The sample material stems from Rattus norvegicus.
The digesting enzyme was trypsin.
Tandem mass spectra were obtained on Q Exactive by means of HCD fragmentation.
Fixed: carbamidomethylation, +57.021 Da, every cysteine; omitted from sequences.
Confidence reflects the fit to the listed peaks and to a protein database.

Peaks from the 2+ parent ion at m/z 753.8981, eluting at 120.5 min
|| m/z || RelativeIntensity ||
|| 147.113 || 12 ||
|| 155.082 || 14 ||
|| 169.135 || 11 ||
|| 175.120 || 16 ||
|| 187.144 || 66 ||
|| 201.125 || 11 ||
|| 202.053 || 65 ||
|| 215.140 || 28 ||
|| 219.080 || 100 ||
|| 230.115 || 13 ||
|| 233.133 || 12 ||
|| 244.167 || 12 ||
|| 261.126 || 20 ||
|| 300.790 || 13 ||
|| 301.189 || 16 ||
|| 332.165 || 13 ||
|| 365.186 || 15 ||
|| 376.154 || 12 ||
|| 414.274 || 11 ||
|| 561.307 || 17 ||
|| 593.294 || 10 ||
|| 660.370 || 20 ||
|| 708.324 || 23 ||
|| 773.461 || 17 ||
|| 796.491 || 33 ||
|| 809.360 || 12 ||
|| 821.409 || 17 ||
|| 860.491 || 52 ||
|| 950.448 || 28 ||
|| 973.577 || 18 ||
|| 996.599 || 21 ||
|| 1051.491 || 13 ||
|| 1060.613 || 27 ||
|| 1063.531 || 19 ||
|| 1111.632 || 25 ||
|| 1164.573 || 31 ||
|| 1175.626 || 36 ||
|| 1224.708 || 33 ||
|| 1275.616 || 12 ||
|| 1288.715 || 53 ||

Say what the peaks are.
147.113 y1 +K, 244.167 y2 +P, 301.189 y3 +G, 414.274 y4 +L, 561.307 y5 +M(+15.99), 660.370 y6 +V, 773.461 y7 +L, 860.491 y8 +S, 973.577 y9 +L, 1060.613 y10 +S, 1175.626 y11 +D, 1288.715 y12 +L, 219.080 b2 +AM(+15.99), 332.165 b3 +L, 796.491 y8-CH4SO, 1111.632 y11-CH4SO, 155.082 b2-CH4SO, 201.125 internal SL, 233.133 internal M(+15.99)L-CO, 261.126 internal M(+15.99)L, 376.154 internal M(+15.99)LD

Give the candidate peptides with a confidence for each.
AM(+15.99)LDSLSLVM(+15.99)LGPK, 99%
Probably co-isolated: TLQTLEIDLDSMK (2+, m/z 753.89): 215.140 b2, 365.186 y3, 593.294 y5, 708.324 y6, 821.409 y7, 950.448 y8, 1063.531 y9